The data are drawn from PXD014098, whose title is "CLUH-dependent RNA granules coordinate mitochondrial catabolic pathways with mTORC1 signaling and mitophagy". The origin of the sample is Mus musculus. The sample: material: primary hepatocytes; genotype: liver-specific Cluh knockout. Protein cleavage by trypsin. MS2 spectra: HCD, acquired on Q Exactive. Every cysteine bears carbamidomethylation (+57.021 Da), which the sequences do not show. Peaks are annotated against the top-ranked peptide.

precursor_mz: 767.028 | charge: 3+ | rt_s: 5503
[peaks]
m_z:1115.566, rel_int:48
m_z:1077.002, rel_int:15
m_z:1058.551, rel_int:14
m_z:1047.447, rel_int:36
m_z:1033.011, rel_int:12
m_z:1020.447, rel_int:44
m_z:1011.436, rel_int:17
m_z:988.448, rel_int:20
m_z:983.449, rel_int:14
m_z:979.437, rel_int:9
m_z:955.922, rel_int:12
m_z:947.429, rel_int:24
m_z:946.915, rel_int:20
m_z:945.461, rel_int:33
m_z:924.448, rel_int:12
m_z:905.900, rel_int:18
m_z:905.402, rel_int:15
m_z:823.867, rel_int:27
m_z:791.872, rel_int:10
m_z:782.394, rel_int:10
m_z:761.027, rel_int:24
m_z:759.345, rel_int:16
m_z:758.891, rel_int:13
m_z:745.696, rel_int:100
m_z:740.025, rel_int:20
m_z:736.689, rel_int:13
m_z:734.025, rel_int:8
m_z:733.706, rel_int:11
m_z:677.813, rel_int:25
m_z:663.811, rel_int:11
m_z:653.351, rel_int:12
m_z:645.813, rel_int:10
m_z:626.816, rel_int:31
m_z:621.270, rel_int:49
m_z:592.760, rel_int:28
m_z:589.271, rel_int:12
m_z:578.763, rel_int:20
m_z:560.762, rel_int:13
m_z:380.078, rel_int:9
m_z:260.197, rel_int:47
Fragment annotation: 260.20 (y2 +LK); 653.35 (y5 +YTE); 782.39 (y6 +E); 945.46 (y7 +Y); 1058.55 (y8 +L); 1115.57 (y9 +G); 626.82 (y10^2+ +H); 1033.01 (y18^2+); 1047.45 (b10); 592.76 (b11^2+ +H); 621.27 (b12^2+ +G); 677.81 (b13^2+ +L); 759.35 (b14^2+ +Y); 823.87 (b15^2+ +E); 905.40 (b16^2+ +Y); 955.92 (b17^2+ +T); 1020.45 (b18^2+ +E); 983.45 (b10-64); 946.92 (b17-18^2+); 1011.44 (b18-18^2+); 745.70 (precursor-64^3+); 761.03 (precursor-18^3+); 905.90 (b16^2+ iso1)
Proposed peptide: M(ox)SGNGRELGEHGLYEYTELK
Estimated confidence: confident
Could also be: none found
PTMs: oxidation on M1 | Chemical formula: C98H151N27O35S | Monoisotopic mass: 2298.0587 Da | Matched intensity: 74% | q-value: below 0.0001 | Neutral mass: 2298.062 Da | Order not shown by the fragments: M1-S2, G3-E10, L19-K20